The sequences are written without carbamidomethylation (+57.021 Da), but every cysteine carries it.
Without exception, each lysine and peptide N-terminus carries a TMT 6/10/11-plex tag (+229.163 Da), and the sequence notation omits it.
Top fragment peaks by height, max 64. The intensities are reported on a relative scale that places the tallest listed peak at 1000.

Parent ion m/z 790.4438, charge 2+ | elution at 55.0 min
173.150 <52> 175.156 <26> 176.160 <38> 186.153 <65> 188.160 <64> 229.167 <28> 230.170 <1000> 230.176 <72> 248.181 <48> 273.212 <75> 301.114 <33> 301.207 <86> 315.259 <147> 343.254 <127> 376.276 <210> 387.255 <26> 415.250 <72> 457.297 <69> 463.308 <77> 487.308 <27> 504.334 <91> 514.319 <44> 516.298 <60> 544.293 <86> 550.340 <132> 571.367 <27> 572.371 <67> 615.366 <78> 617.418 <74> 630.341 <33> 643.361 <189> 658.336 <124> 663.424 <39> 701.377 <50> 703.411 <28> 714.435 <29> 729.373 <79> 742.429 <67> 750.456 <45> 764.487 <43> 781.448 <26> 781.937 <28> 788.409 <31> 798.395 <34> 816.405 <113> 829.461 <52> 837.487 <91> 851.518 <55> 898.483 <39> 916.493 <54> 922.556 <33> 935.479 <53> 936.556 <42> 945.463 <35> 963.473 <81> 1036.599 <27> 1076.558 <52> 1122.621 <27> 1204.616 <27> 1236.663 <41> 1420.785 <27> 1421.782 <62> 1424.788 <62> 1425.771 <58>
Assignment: ANENASFLQK
P(correct): 0.99
Chemical formula: C64[13C]8H116N16[15N]2O21
Theoretical neutral mass: 1578.8772 Da
Precursor error: -2.6 ppm
Backbone bonds with an ion: 9 of 9
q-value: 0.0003
Source protein: CAP-Gly domain-containing linker protein 1 (CLIP1, P30622)
Position in protein: 968-977
Species: Homo sapiens
Identified fragments:
tag ion	230.170
y1	376.276
b4	658.336
b6	816.405
y2	504.334
b3	544.293
b1	301.207
b7	963.473
b5	729.373
a1	273.212
y3	617.418
b2	415.250
a3	516.298
y5	851.518
a7	935.479
b8	1076.558
a5	701.377
y4	764.487
b7-H2O	945.463
b6-H2O	798.395
y6	922.556
a4	630.341
a6	788.409
p-NH3(2+)	781.937
y7	1036.599
y2-NH3	487.308
b9	1204.616
p-H2O(2+)	781.448
a2	387.255

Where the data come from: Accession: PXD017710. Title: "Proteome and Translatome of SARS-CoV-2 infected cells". The sample under study is from Homo sapiens. Conditions of this sample: run type: fraction series; material: cells; fraction: 5. Protein digestion was performed with trypsin. Precursors were fragmented using HCD; instrument: Q Exactive HF.